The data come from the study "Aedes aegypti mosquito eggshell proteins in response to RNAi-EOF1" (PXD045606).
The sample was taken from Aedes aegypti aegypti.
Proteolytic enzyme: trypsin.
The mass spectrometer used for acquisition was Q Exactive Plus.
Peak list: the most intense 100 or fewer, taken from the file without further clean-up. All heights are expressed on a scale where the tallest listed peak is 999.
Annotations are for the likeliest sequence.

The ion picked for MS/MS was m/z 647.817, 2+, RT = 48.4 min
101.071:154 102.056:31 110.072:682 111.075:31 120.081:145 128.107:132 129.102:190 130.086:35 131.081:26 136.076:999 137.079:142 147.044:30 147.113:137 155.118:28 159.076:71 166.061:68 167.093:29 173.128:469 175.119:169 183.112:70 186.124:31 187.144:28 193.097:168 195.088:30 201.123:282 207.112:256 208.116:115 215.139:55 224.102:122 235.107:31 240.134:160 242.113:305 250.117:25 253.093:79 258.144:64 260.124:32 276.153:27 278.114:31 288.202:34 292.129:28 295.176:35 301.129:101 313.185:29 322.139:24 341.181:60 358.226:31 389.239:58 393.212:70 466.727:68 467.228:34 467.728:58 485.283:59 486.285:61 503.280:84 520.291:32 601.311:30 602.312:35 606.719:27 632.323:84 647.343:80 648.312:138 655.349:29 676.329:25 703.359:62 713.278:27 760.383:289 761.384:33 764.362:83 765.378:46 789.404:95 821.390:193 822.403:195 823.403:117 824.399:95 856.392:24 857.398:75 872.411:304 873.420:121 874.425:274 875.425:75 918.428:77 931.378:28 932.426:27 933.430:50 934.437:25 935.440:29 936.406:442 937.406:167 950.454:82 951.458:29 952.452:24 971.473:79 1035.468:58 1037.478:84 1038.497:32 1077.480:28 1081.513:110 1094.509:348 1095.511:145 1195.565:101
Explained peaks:
  147.11 y1 +K
  276.15 y2 +E
  389.24 y3 +L
  503.28 y4 +N
  632.32 y5 +E
  703.36 y6 +A
  760.38 y7 +G
  874.43 y8 +N
  1037.48 y9 +Y
  1094.51 y10 +G
  1195.57 y11 +T
  201.12 b2 +VT
  258.14 b3 +G
  129.10 y1-H2O
  130.09 y1-NH3
  857.40 y8-NH3
  1077.48 y10-NH3
  183.11 b2-H2O
  240.13 b3-H2O
  173.13 a2
  322.14 internal TGY
  102.06 imm. E
  136.08 imm. Y
  137.08 imm. Y M+1
  761.38 y7 M+1
  875.43 y8 M+1
  1095.51 y10 M+1
Plausible peptides:
#1 VTGYNGAENLEK | confident
Modified residues: none; Elemental formula: C55H87N15O21; Theoretical neutral mass: 1293.6201 Da; Intensity explained: 40%; Cleavages seen: 11 of 11; Observed mass: 1293.619 Da; Stretches of unproven order: none